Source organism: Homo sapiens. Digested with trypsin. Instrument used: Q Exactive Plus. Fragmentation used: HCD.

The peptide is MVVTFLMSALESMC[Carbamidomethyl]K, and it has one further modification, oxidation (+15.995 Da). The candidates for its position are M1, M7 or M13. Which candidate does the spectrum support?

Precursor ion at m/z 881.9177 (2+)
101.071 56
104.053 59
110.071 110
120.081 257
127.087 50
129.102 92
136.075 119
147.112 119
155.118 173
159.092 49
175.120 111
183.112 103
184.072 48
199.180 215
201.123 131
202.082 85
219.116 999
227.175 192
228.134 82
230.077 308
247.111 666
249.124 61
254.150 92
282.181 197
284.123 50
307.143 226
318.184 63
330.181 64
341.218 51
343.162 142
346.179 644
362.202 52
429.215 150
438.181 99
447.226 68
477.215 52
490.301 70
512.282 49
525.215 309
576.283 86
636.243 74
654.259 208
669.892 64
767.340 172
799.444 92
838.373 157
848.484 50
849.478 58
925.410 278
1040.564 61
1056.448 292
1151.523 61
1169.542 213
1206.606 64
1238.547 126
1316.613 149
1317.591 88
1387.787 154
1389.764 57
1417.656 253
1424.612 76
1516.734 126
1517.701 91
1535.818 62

The assignment to M1 agrees with b2 at 247.111, b3 at 346.179 and y9 at 1056.448, while the assignment to M7 does not. The assignment to M1 agrees with b2 at 247.111, b3 at 346.179 and y4 at 525.215, while the assignment to M13 does not. M[Oxidation]VVTFLMSALESMC[Carbamidomethyl]K, modified at M1.

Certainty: 99%
Fragment matches:
- 104.053: Imm-M
- 120.081: Imm-F
- 129.102: y1-H2O
- 147.112: y1
- 183.112: b2-CH4SO
- 201.123: internal VT
- 219.116: a2
- 247.111: b2
- 249.124: internal TF
- 282.181: b3-CH4SO
- 307.143: y2
- 318.184: a3
- 346.179: b3
- 429.215: b4-H2O
- 438.181: y3
- 447.226: b4
- 525.215: y4
- 576.283: b5-H2O
- 636.243: y5-H2O
- 654.259: y5
- 767.340: y6
- 838.373: y7
- 925.410: y8
- 1056.448: y9
- 1151.523: y10-H2O
- 1169.542: y10
- 1316.613: y11
- 1417.656: y12